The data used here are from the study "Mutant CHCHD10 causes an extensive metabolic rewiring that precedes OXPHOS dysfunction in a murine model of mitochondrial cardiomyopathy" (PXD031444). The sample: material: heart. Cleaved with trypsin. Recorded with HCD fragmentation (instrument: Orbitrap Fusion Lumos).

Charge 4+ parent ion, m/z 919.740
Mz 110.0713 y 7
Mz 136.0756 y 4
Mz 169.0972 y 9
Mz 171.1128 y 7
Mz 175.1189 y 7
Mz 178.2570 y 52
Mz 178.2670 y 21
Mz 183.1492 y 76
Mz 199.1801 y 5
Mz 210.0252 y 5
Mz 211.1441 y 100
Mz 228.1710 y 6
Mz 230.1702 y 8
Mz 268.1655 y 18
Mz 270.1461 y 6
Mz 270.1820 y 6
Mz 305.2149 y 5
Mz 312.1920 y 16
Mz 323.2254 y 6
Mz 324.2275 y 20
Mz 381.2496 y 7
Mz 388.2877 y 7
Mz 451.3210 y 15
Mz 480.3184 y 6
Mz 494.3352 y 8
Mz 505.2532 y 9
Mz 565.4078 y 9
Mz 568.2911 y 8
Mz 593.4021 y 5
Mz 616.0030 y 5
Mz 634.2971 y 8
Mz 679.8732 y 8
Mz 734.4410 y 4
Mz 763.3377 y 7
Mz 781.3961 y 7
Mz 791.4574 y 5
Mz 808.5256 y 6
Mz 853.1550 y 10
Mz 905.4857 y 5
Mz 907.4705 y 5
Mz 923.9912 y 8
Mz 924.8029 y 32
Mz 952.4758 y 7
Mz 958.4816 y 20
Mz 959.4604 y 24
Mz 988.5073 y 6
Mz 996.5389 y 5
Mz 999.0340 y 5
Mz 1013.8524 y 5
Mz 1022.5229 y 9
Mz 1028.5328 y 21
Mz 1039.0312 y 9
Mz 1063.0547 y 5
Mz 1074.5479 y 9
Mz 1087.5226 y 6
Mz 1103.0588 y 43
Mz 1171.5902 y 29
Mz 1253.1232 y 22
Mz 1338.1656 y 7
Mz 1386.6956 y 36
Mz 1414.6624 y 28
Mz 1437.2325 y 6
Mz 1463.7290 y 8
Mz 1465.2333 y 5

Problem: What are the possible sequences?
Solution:
1) LGVPLLPLTPAVYHGATEK[TMTpro]PTEQPVEESGWR 0.90

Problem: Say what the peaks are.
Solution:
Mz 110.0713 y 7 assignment imm H
Mz 136.0756 y 4 assignment imm Y
Mz 169.0972 y 9 assignment int PA
Mz 171.1128 y 7 assignment b2
Mz 175.1189 y 7 assignment y1
Mz 178.2570 y 52 assignment n/a
Mz 178.2670 y 21 assignment n/a
Mz 183.1492 y 76 assignment int PL-CO
Mz 199.1801 y 5 assignment n/a
Mz 210.0252 y 5 assignment n/a
Mz 211.1441 y 100 assignment int PL
Mz 228.1710 y 6 assignment n/a
Mz 230.1702 y 8 assignment n/a
Mz 268.1655 y 18 assignment int PAV
Mz 270.1461 y 6 assignment int TPA
Mz 270.1820 y 6 assignment b3
Mz 305.2149 y 5 assignment whole tag
Mz 312.1920 y 16 assignment int PLT
Mz 323.2254 y 6 assignment n/a
Mz 324.2275 y 20 assignment int PLL
Mz 381.2496 y 7 assignment n/a
Mz 388.2877 y 7 assignment n/a
Mz 451.3210 y 15 assignment n/a
Mz 480.3184 y 6 assignment b5
Mz 494.3352 y 8 assignment n/a
Mz 505.2532 y 9 assignment y4
Mz 565.4078 y 9 assignment a6
Mz 568.2911 y 8 assignment int PAVYH
Mz 593.4021 y 5 assignment b6
Mz 616.0030 y 5 assignment n/a
Mz 634.2971 y 8 assignment y5
Mz 679.8732 y 8 assignment n/a
Mz 734.4410 y 4 assignment int ATEK[TMTpro]
Mz 763.3377 y 7 assignment y6
Mz 781.3961 y 7 assignment y18^3
Mz 791.4574 y 5 assignment b16-H2O^2
Mz 808.5256 y 6 assignment n/a
Mz 853.1550 y 10 assignment n/a
Mz 905.4857 y 5 assignment n/a
Mz 907.4705 y 5 assignment n/a
Mz 923.9912 y 8 assignment y13^2
Mz 924.8029 y 32 assignment y22^3
Mz 952.4758 y 7 assignment n/a
Mz 958.4816 y 20 assignment y23^3
Mz 959.4604 y 24 assignment y8
Mz 988.5073 y 6 assignment y14^2
Mz 996.5389 y 5 assignment n/a
Mz 999.0340 y 5 assignment n/a
Mz 1013.8524 y 5 assignment n/a
Mz 1022.5229 y 9 assignment n/a
Mz 1028.5328 y 21 assignment y25^3
Mz 1039.0312 y 9 assignment y15^2
Mz 1063.0547 y 5 assignment n/a
Mz 1074.5479 y 9 assignment y16^2
Mz 1087.5226 y 6 assignment y9
Mz 1103.0588 y 43 assignment y17^2
Mz 1171.5902 y 29 assignment y18^2
Mz 1253.1232 y 22 assignment y19^2
Mz 1338.1656 y 7 assignment y21^2
Mz 1386.6956 y 36 assignment y22^2
Mz 1414.6624 y 28 assignment y12
Mz 1437.2325 y 6 assignment y23^2
Mz 1463.7290 y 8 assignment n/a
Mz 1465.2333 y 5 assignment n/a

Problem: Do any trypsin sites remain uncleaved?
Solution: No missed cleavages.

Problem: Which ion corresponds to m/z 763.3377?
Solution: That peak, m/z 763.3377, is y6: the last 6 residues (EESGWR), charge 1+.

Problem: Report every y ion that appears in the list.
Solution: y1, y4, y5, y6, y8, y9, y12, y13, y14, y15, y16, y17, y18, y19, y21, y22, y23 and y25.

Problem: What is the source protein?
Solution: Malonate--CoA ligase ACSF3, mitochondrial (Acsf3, Q3URE1), residues 163 to 193.